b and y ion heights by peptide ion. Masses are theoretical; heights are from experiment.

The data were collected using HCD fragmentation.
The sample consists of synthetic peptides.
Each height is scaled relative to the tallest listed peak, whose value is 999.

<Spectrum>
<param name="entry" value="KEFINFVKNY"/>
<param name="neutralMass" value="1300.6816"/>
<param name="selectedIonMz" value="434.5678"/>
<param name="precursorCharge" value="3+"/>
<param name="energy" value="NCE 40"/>
<masses>182.081 405.213 424.219 258.145 296.124 518.297 523.287 632.340 587.301 779.409 670.356 262.147</masses>
<heights>999 843 691 410 302 252 162 115 68 38 27 19</heights>
<annotation>"y1" "b3" "y3" "b2" "y2" "b4" "y4" "b5" "y9^2" "b6" "y5" "y4^2"</annotation>
</Spectrum>

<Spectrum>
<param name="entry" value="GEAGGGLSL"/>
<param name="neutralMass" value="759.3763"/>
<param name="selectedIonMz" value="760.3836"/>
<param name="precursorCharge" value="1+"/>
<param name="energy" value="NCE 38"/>
<masses>219.134 187.071 258.108 429.173 132.102 315.130 372.151 542.257 332.218 629.289</masses>
<heights>999 910 423 275 181 166 89 44 36 19</heights>
<annotation>"y2" "b2" "b3" "b6" "y1" "b4" "b5" "b7" "y3" "b8"</annotation>
</Spectrum>

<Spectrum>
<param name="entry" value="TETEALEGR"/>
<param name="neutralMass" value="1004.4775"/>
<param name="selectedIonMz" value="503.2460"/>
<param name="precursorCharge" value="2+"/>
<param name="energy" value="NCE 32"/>
<masses>775.394 231.098 545.304 474.267 674.347 175.119 232.140 361.183 332.145 904.437 388.201</masses>
<heights>999 729 500 309 307 265 181 178 93 44 29</heights>
<annotation>"y7" "b2" "y5" "y4" "y6" "y1" "y2" "y3" "b3" "y8" "y7^2"</annotation>
</Spectrum>

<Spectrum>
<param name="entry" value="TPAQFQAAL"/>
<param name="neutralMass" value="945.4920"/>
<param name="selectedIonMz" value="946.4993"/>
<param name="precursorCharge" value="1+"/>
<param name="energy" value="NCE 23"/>
<masses>815.405 744.367 673.330 545.272 398.203 677.362 549.303 845.452 748.399 402.235 199.108 270.145</masses>
<heights>999 919 541 389 290 106 88 58 55 50 17 16</heights>
<annotation>"b8" "b7" "b6" "b5" "b4" "y6" "y5" "y8" "y7" "y4" "b2" "b3"</annotation>
</Spectrum>

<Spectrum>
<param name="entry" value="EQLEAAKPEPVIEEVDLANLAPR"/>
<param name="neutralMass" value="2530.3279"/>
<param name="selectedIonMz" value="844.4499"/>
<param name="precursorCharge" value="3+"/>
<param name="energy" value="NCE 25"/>
<masses>272.172 869.484 641.373 343.209 570.336 968.552 889.446 782.399 754.457 1097.595 1226.638 1095.070 1192.621 258.108 1137.621 642.309 456.293 1305.705 1081.079 717.877 1016.557 596.814 981.507 996.500 653.356 371.193 945.988 1339.722 500.235 831.933 1038.528 770.404 175.119 981.039 945.520 1434.747 881.473 571.272 768.425 1563.790 1130.589 547.280 1662.859 484.780 1777.885 613.822 1761.938 867.457</masses>
<heights>999 856 640 592 488 333 286 283 274 255 232 232 225 216 193 153 144 142 140 130 112 110 92 90 90 84 84 72 68 67 66 66 63 60 54 53 53 47 43 40 38 37 31 20 19 17 17 11</heights>
<annotation>"y2" "y8" "y6" "y3" "y5" "y9" "b16^2" "b14^2" "y7" "y10" "y11" "b20^2" "b11" "b2" "y21^2" "b6" "y4" "b12" "y20^2" "b13^2" "y19^2" "b11^2" "b18^2" "b9" "b12^2" "b3" "b17^2" "y12" "b4" "b15^2" "b19^2" "b7" "y1" "y18^2" "y17^2" "b13" "y16^2" "b5" "y14^2" "b14" "b21^2" "b10^2" "b15" "y9^2" "b16" "y11^2" "y16" "b8"</annotation>
</Spectrum>

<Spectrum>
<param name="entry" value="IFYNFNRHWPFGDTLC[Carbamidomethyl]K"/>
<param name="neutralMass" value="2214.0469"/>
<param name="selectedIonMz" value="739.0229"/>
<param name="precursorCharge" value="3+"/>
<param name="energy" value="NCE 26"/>
<masses>937.445 977.954 1092.537 639.812 546.772 147.113 896.423 469.226 261.160 955.478 1051.489 840.392 521.275 307.143 562.266 847.897 839.401 1278.617 693.324 898.421 1123.524 954.963 688.338</masses>
<heights>999 468 456 391 347 284 226 222 204 191 169 156 148 135 118 114 114 106 96 91 87 75 48</heights>
<annotation>"y8" "y15^2" "b8" "b9^2" "b8^2" "y1" "y14^2" "y8^2" "b2" "b7" "y16^2" "y7" "y4" "y2" "y9^2" "b13^2" "y13^2" "b9" "y6" "b14^2" "y9" "b15^2" "b10^2"</annotation>
</Spectrum>